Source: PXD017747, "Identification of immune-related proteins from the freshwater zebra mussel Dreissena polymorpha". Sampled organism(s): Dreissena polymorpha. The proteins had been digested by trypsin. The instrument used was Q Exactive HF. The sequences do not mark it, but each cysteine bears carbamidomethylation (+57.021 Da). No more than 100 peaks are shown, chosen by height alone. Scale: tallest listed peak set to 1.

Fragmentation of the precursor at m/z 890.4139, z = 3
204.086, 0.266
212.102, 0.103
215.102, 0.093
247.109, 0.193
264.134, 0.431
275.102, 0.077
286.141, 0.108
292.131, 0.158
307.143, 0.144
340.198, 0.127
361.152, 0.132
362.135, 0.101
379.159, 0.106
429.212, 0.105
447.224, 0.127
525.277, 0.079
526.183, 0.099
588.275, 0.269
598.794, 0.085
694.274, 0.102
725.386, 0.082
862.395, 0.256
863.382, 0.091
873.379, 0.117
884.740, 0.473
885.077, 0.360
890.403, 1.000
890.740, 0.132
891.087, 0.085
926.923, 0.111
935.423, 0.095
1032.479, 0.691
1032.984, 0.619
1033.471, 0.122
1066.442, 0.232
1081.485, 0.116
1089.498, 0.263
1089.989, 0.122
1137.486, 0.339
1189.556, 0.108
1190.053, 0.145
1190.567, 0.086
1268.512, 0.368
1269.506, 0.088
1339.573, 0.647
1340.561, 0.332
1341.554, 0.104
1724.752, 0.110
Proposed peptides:
1. QYSINPNKANTVAMACERGEQCK [high, 99%]
Intensity explained: 62% | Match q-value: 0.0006 | Protein match: NTR domain-containing protein (DPMN_172131, A0A9D4E2J1) | Species: Dreissena polymorpha | Neutral mass: 2668.220 Da | Residues the ladder does not order: Q1-Y2, P6-N7, A9-V12, C16-Q21, C22-K23
Peak identities:
- int NP, 212.10
- a2+, 264.13
- b2-NH3+, 275.10
- b2+, 292.13
- y2+, 307.14
- int PNK, 340.20
- b3-H2O+, 361.15
- b3-NH3+, 362.14
- b3+, 379.16
- int PNKAN, 525.28
- b5-H2O+, 588.28
- precursor-NH3+++, 884.74
- precursor-NH3+++ isotope, 885.08
- y16++, 926.92
- y18++, 1032.48
- y18++ isotope, 1032.98
- y8+, 1066.44
- y19++, 1089.50
- y9+, 1137.49
- y21++, 1189.56
- y21++ isotope, 1190.05
- y10+, 1268.51
- y10+ isotope, 1269.51
- y11+, 1339.57
- y15+, 1724.75